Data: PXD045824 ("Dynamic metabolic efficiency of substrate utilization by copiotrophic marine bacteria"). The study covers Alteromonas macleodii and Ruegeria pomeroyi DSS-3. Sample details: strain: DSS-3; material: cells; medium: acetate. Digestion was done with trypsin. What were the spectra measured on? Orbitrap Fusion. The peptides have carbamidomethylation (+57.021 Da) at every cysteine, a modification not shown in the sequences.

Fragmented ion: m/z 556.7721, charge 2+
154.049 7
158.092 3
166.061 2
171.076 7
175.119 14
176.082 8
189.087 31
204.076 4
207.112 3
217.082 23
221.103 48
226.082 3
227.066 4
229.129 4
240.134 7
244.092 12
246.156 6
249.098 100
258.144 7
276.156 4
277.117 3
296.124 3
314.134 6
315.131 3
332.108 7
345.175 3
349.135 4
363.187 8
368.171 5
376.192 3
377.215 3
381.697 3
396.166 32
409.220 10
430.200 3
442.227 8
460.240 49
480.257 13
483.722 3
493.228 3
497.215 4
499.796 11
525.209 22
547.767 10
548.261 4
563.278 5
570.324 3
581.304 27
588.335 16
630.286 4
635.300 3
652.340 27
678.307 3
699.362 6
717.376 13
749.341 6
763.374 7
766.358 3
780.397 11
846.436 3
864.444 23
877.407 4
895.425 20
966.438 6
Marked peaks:
276.156 → y2 +EK
363.187 → y3 +S
460.240 → y4 +P
588.335 → y5 +K
717.376 → y6 +E
864.444 → y7 +F
249.098 → b2 +[Gln->pyro-Glu]-QH
396.166 → b3 +F
525.209 → b4 +E
966.438 → b8
483.722 → b8++
258.144 → y2-H2O
345.175 → y3-H2O
442.227 → y4-H2O
570.324 → y5-H2O
699.362 → y6-H2O
846.436 → y7-H2O
221.103 → a2
368.171 → a3
497.215 → a4
547.767 → parent-H2O++
548.261 → parent-NH3++
277.117 → internal FE
296.124 → internal PSE-H2O
314.134 → internal PSE
Candidates:
1. [Gln->pyro-Glu]-QHFEKPSEK (99%)
Mods: cyclisation to pyroglutamate on the N-terminus; Monoisotopic mass: 1111.5298 Da; Error: -0.2 ppm; Intensity explained: 55%; Protein's organism: Ruegeria pomeroyi; Measured neutral mass: 1111.530 Da
Further peaks fit a co-eluting peptide: SEDQATAYAR, 2+, precursor 556.25. Ions: y1 175.119, b2 217.082, y2 246.156, b3 332.108, y3 409.220, y4 480.257, y5 581.304, y6 652.340, y7 780.397, y8 895.425